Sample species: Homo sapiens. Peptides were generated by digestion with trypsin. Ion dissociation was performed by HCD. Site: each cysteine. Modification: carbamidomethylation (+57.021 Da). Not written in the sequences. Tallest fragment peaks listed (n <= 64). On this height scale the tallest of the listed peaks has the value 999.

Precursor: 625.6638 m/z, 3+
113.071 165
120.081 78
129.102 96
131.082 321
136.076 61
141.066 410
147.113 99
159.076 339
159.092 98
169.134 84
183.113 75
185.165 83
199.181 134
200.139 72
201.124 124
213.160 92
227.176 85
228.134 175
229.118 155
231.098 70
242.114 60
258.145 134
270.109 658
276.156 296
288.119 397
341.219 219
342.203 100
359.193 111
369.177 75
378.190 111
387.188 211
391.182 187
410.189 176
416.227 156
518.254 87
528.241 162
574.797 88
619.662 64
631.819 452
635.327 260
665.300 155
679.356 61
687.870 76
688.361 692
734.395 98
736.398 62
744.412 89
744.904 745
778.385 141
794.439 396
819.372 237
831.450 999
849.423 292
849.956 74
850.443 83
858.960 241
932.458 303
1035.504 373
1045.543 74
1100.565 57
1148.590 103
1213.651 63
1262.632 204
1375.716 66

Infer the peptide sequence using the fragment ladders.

A precursor at m/z 625.6638 with charge 3+ means a neutral mass of 1873.970 Da.

Here is the y series, read from the C-terminus and starting from water plus a proton (19.018):
y1 147.113: +128.095 = K
y2 276.156: +129.043 = E
y3 391.182: +115.026 = tentatively D
y4 528.241: +137.059 = H
y5 665.300: +137.059 = H
y6 778.385: +113.085 = L/I
y7 849.423: +71.038 = A
y8 1035.504: +186.081 = W
y9 1148.590: +113.086 = L/I
y10 1262.632: +114.042 = N
y11 1375.716: +113.084 = L/I
End of the y ladder to MH+: 499.26 = an unresolved gap

Start at 1.007 (a proton) and follow the b series from the N-terminus:
b2 159.076: +158.069 = a gap that could be A + S, or G + T
b3 288.119: +129.043 = E
b4 387.188: +99.069 = V

Joining the ladders at b 387.188 and y 1375.716: 113.08 = L/I

So far the sequence reads <158.069>EVLLNLWALHH<115.026>EK, with masses in place of the unread parts. Any L could be I.

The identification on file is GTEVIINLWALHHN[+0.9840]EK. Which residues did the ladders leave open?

Gap 158.069 -> GT (158.069)
Gap 115.026 -> N[+0.9840] (115.027)
The peptide's calculated mass is 1873.969 Da.

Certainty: firm
Peak assignments:
y1-H2O+: 129.102
a2+: 131.082
b2-H2O+: 141.066
y1+: 147.113
b2+: 159.076
immonium W: 159.092
internal-VI-CO: 185.165
internal-II-CO: 199.181
internal-IN-CO: 200.139
internal-EV-CO: 201.124
internal-VI: 213.160
internal-II: 227.176
internal-IN: 228.134
internal-EV: 229.118
internal-TE: 231.098
y2-H2O+: 258.145
b3-H2O+: 270.109
y2+: 276.156
b3+: 288.119
internal-IIN: 341.219
internal-EVI: 342.203
a4+: 359.193
b4-H2O+: 369.177
b4+: 387.188
y3+: 391.182
y8++: 518.254
y4+: 528.241
y9++: 574.797
precursor-H2O+++: 619.662
y10++: 631.819
y5+: 665.300
y11-H2O++: 679.356
y11++: 688.361
b13-NH3++: 734.395
y12++: 744.904
y6+: 778.385
y13++: 794.439
y7+: 849.423
y14-H2O++: 849.956
y14-NH3++: 850.443
y14++: 858.960
y8+: 1035.504
y9+: 1148.590
y10+: 1262.632
y11+: 1375.716